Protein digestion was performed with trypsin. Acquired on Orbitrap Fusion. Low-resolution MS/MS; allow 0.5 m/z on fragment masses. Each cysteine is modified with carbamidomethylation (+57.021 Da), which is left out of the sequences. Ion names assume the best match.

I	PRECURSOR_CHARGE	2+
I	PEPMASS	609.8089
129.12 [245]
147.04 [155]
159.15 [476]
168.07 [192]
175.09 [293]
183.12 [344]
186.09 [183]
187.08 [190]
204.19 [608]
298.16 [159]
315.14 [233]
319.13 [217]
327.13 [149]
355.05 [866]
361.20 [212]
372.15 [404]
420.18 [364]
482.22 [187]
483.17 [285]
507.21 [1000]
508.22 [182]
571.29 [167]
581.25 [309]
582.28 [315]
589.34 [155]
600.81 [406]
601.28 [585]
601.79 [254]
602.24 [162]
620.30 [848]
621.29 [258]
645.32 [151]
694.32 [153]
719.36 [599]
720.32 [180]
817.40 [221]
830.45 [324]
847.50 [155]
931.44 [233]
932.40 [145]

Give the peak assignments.
129.12 y1-H2O; 147.04 y1; 159.15 imm. W; 168.07 b2-H2O; 186.09 b2; 187.08 y2-NH3; 204.19 y2; 319.13 y3; 355.05 b3-NH3; 372.15 b3; 420.18 y4; 482.22 b4-H2O; 483.17 b4-NH3; 507.21 y5; 508.22 y5 M+1; 571.29 a5; 581.25 b5-H2O; 582.28 b5-NH3; 600.81 p-H2O++; 620.30 y6; 621.29 y6 M+1; 694.32 b6-H2O; 719.36 y7; 720.32 y7 M+1; 847.50 y8

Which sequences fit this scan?
QGWQVISTDGK
Confidence: 0.99

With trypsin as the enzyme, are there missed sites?
There are none.

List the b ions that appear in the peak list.
b2 and b3.

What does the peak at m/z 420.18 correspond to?
m/z 420.18: y4, the last 4 residues (TDGK), charge 1+.